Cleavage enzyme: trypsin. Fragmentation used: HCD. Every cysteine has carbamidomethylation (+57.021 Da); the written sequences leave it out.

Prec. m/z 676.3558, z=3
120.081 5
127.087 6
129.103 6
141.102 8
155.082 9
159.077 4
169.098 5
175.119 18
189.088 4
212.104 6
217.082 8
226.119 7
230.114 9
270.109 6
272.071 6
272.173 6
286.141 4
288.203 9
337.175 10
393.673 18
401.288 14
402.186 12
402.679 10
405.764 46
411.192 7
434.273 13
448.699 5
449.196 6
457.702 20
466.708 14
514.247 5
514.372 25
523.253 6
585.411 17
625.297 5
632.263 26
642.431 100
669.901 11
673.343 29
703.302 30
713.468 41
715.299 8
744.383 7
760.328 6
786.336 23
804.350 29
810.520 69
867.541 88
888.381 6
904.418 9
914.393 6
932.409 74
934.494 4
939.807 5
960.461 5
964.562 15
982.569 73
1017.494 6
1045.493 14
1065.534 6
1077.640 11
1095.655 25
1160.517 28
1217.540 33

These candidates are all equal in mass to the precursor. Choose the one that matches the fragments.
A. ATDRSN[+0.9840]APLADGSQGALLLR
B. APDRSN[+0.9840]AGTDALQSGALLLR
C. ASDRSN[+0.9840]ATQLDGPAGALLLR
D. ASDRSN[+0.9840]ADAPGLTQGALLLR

Candidate C. Tally of matched b and y ions: 6 for A, 7 for B, 24 for C and 9 for D.

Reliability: firm
Assignments: 127.087 = GP-CO internal, 141.102 = PA-CO internal, 155.082 = GP internal, 159.077 = b(2), 169.098 = PA internal, 175.119 = y(1), 212.104 = TQ-H2O internal, 226.119 = GPA internal, 230.114 = TQ internal, 270.109 = DGP internal, 286.141 = LDG internal, 288.203 = y(2), 393.673 = b(8)-H2O^2, 401.288 = y(3), 402.679 = b(8)^2, 405.764 = y(8)^2, 434.273 = y(9)^2, 457.702 = b(9)-H2O^2, 466.708 = b(9)^2, 514.247 = b(10)-H2O^2, 514.372 = y(4), 523.253 = b(10)^2, 585.411 = y(5), 632.263 = b(6), 642.431 = y(6), 703.302 = b(7), 713.468 = y(7), 786.336 = b(8)-H2O, 804.350 = b(8), 810.520 = y(8), 867.541 = y(9), 904.418 = a(9), 914.393 = b(9)-H2O, 932.409 = b(9), 964.562 = y(10)-H2O, 982.569 = y(10), 1017.494 = a(10), 1045.493 = b(10), 1077.640 = y(11)-H2O, 1095.655 = y(11), 1160.517 = b(11), 1217.540 = b(12)